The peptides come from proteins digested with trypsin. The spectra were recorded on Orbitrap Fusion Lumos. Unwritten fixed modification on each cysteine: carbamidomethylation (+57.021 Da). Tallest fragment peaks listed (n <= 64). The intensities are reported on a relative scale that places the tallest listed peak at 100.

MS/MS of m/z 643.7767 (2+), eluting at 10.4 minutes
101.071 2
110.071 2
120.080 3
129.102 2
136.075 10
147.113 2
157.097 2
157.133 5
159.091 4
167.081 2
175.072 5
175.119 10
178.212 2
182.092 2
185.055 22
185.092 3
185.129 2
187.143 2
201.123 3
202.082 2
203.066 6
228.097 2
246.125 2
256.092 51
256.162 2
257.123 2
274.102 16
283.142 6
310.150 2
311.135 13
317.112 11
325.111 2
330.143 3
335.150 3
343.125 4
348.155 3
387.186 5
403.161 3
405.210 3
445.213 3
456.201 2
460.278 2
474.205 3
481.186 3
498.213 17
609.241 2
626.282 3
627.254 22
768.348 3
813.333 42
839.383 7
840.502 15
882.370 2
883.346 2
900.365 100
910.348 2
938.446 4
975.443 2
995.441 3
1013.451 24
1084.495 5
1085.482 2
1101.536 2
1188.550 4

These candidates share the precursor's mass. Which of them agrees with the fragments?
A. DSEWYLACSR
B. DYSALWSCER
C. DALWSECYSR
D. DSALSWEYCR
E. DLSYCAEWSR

Option D. How many b and y ions does each candidate match? 3 for A, 1 for B, 1 for C, 11 for D and 1 for E.

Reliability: 99%
What each peak is: y1 at 175.119, y2 at 335.150, y3 at 498.213, y4 at 627.254, y5 at 813.333, y6 at 900.365, y7 at 1013.451, y8 at 1084.495, b2 at 203.066, b3 at 274.102, b4 at 387.186, y3-NH3 at 481.186, y4-H2O at 609.241, y6-NH3 at 883.346, y7-H2O at 995.441, b2-H2O at 185.055, b3-H2O at 256.092, a2 at 175.072, internal-AL-CO at 157.133, internal-AL at 185.129, internal-LS at 201.123, internal-SWE at 403.161, immonium Y at 136.075, immonium W at 159.091